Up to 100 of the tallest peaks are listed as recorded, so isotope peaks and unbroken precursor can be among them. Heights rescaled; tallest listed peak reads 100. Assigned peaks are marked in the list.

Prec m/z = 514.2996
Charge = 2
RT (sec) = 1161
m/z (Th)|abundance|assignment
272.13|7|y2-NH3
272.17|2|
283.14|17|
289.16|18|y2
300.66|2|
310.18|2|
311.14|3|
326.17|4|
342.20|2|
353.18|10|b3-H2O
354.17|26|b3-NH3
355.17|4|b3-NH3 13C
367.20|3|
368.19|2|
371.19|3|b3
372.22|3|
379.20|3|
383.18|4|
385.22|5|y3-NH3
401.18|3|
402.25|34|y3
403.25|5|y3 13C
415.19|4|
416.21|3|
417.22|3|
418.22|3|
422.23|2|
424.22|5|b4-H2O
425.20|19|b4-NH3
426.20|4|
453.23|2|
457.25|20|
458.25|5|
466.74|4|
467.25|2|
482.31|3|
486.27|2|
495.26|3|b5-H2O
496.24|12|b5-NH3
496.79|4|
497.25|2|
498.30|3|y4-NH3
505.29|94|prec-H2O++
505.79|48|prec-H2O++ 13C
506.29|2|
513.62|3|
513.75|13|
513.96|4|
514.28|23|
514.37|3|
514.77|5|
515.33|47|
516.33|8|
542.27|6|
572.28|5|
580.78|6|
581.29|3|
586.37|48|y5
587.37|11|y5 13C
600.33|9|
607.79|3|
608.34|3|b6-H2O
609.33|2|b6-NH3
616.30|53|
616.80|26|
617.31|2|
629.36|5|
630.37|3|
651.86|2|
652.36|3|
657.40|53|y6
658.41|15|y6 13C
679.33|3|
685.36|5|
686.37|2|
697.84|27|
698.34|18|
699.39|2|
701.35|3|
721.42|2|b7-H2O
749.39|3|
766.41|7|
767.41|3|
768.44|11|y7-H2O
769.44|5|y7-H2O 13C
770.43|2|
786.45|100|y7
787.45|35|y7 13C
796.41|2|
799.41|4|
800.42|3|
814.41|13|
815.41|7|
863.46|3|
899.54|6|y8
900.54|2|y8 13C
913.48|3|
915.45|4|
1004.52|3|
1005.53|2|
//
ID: QIEAALINR
Posterior probability: 99%
Also possible: none close
Elemental formula: C44H78N14O14 | Intensity explained: 56% | Taxon: Myxococcus xanthus | Measured neutral mass: 1026.585 Da | Order taken from the database: A5-L6, N8-R9

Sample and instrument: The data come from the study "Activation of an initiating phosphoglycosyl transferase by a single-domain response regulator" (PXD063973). The biological material was derived from Myxococcus xanthus DK 1622. Conditions of this sample: strain: DK1622 background; material: cells. enzyme=trypsin. Instrument: Orbitrap Exploris 480 (fragmentation by HCD).